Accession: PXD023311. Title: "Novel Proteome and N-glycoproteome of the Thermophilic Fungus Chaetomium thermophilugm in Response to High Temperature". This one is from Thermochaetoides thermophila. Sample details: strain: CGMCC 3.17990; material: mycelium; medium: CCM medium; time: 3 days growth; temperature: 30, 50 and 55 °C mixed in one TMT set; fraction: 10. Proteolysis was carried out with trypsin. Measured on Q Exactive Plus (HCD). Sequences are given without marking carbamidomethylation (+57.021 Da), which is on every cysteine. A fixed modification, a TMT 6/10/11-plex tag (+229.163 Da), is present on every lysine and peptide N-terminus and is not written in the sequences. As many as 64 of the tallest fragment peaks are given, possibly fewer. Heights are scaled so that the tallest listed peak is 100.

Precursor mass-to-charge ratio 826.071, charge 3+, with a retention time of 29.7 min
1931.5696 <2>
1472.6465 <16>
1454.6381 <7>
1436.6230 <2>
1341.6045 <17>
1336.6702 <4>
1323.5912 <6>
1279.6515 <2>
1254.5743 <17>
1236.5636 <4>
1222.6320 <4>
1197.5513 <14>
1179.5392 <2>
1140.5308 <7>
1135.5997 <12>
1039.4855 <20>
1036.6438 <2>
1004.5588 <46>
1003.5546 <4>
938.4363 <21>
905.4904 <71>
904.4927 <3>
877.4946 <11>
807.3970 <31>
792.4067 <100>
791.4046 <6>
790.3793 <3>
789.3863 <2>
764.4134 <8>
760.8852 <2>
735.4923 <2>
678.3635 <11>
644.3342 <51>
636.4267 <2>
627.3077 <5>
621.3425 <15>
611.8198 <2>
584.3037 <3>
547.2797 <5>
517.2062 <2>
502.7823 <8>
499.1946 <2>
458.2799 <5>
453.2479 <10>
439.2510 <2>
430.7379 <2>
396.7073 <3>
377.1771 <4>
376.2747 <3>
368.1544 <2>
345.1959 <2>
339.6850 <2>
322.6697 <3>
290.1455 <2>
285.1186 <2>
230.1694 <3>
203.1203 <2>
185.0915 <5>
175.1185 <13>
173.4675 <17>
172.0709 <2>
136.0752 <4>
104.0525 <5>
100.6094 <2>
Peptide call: DLYGNIVMSGGTTMYPGLSDR
Reliability: confident
Mods: only the fixed ones | Molecular formula: C104[13C]4H171N26[15N]O35S2 | Share of listed intensity explained: 85% | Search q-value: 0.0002 | From protein: Actin (CTHT_0062070, G0SE15) | Position in protein: 292-312 | Species: Chaetomium thermophilum | Precursor neutral mass: 2475.191 Da | Order not shown by the fragments: G17-L18
Peak assignments: 104.0525 is imm(M); 136.0752 is imm(Y); 172.0709 is internal GN; 175.1185 is y1; 230.1694 is whole tag; 290.1455 is y2; 322.6697 is y6^2+; 345.1959 is b1; 377.1771 is y3; 458.2799 is b2; 547.2797 is y5; 621.3425 is b3; 627.3077 is y6-NH3; 644.3342 is y6; 678.3635 is b4; 764.4134 is a5; 789.3863 is y7-H2O; 792.4067 is b5; 807.3970 is y7; 877.4946 is a6; 905.4904 is b6; 938.4363 is y8; 1004.5588 is b7; 1039.4855 is y9; 1135.5997 is b8; 1140.5308 is y10; 1179.5392 is y11-H2O; 1197.5513 is y11; 1222.6320 is b9; 1236.5636 is y12-H2O; 1254.5743 is y12; 1279.6515 is b10; 1323.5912 is y13-H2O; 1336.6702 is b11; 1341.6045 is y13; 1454.6381 is y14-H2O; 1472.6465 is y14